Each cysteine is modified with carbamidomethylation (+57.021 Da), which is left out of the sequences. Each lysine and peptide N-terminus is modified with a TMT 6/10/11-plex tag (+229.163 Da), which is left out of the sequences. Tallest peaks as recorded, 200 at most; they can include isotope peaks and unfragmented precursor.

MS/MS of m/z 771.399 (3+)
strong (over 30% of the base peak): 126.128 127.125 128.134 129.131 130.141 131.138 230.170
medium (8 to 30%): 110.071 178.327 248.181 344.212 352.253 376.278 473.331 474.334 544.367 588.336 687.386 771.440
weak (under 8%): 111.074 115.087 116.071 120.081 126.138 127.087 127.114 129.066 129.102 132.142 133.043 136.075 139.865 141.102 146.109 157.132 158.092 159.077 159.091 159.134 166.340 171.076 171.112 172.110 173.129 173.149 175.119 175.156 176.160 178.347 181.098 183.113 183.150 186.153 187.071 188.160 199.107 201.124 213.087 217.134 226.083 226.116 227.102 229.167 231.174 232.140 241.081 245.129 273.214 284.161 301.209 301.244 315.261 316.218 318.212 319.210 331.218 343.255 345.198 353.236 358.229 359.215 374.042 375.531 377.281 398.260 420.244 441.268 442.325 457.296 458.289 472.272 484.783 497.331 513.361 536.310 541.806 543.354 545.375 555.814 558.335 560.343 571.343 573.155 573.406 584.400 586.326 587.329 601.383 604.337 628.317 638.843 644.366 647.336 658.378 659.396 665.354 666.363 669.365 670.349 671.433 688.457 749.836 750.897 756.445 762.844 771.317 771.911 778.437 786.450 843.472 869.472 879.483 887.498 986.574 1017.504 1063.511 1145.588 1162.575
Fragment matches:
126.13 reporter ion
127.13 reporter ion
128.13 reporter ion
129.13 reporter ion
130.14 reporter ion
131.14 reporter ion
132.14 reporter ion isotope
133.04 C(cam) immonium
230.17 intact tag
231.17 intact tag isotope
273.21 a1
301.21 b1
358.23 b2
376.28 y1
377.28 y1 isotope
536.31 y2
586.33 b4
587.33 b4 isotope
647.34 y3-H2O
665.35 y3
666.36 y3 isotope
669.37 b5-H2O
778.44 y4
786.45 b6
869.47 b7-H2O
879.48 y5
887.50 b7
Assignment: AGPMTVTVGETCTLECK
P(correct): 90%
Formula: C91[13C]8H168N22[15N]2O32S3; Calculated mass: 2311.1628 Da; Backbone bonds with an ion: 10 of 16; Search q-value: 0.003; Protein match: Titin (TTN, Q8WZ42); Protein positions: 6637-6653; Protein's organism: Homo sapiens; Observed mass: 2311.175 Da; Residues the ladder does not order: P3-M4, T5-V6, V8-C12

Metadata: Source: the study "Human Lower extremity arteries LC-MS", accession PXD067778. The sample under study is from Homo sapiens. Experimental condition: material: lower extremity artery. Digested with trypsin. Acquisition details: instrument TripleTOF 5600, fragmentation HCD.